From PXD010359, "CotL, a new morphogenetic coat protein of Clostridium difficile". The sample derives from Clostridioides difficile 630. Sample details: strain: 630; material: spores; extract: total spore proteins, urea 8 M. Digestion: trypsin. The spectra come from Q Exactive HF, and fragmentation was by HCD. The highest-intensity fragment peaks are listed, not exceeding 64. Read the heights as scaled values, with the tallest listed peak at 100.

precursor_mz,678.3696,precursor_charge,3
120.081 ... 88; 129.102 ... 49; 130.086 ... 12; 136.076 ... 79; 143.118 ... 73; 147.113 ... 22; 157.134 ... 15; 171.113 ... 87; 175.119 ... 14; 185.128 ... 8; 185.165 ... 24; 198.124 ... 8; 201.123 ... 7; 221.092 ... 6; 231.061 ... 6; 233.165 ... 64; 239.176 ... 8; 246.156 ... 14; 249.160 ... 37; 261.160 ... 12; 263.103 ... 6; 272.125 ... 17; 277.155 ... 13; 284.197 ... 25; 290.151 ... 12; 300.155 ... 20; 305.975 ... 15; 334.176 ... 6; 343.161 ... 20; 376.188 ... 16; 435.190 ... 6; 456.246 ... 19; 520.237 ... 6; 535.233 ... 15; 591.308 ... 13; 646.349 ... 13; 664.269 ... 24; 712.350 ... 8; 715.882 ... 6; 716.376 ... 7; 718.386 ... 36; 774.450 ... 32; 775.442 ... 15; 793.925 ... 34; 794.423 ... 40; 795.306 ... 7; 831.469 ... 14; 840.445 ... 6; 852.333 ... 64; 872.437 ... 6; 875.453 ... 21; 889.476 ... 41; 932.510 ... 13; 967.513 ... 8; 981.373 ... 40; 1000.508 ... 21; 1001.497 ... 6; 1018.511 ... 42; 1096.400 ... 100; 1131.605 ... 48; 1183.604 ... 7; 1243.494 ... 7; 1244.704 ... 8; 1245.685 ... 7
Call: VALYGVDALIEDKNEQKK
Match probability: 0.99
Could also be: nothing close
Modified residues: none; Precursor mass error: +1.4 ppm; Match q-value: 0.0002; Organism: Clostridioides difficile
Ions assigned:
m/z 129.102: y1-H2O
m/z 130.086: y1-NH3
m/z 136.076: Imm-Y
m/z 143.118: a2
m/z 147.113: y1
m/z 157.134: int AL-CO
m/z 171.113: b2
m/z 185.128: int AL
m/z 221.092: int YG
m/z 249.160: int LY-CO
m/z 272.125: int GVD
m/z 277.155: int LY
m/z 284.197: b3
m/z 300.155: int DAL
m/z 334.176: int LYG
m/z 343.161: int GVDA
m/z 435.190: int YGVD
m/z 646.349: y5
m/z 715.882: y12++
m/z 718.386: b7
m/z 774.450: y6
m/z 793.925: y14++
m/z 794.423: y14++ iso1
m/z 872.437: y7-NH3
m/z 875.453: y15++
m/z 889.476: y7
m/z 967.513: y17++
m/z 1000.508: y8-H2O
m/z 1001.497: y8-NH3
m/z 1018.511: y8
m/z 1131.605: y9
m/z 1244.704: y10
Further peaks fit a co-eluting peptide: LFDEGMEC[+57.0215]EAR/2 at m/z 678.78, with y1 175.119, y2 246.156, b2 261.160, b3 376.188, y4 535.233, y5 664.269, y7 852.333, y8 981.373, y9 1096.400